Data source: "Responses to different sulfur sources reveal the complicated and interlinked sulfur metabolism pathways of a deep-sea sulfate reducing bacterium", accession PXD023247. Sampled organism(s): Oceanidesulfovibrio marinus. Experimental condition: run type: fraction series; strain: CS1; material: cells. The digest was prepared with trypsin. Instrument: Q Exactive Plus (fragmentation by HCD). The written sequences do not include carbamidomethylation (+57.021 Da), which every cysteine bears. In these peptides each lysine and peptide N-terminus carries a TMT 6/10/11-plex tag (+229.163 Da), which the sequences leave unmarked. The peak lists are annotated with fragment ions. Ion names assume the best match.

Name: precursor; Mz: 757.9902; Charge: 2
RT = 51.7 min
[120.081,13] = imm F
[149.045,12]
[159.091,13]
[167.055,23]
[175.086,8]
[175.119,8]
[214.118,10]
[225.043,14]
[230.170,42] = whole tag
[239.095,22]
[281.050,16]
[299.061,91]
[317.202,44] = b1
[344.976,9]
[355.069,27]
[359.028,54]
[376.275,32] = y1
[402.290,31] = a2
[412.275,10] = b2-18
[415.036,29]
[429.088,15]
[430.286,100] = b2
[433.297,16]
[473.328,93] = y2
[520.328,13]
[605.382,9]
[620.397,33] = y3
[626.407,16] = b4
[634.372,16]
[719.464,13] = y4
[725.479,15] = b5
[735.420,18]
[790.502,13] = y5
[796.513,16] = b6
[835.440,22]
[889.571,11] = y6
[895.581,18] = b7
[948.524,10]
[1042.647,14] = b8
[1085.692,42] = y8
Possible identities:
* SIPVVAVFPK (confident, 99%)
Formula: C68[13C]8H125N13[15N]2O16; Intensity explained: 55%; Backbone bonds with an ion: 8 of 9; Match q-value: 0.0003; Neutral mass: 1513.966 Da; Order not fixed by the main ion series: P3-V4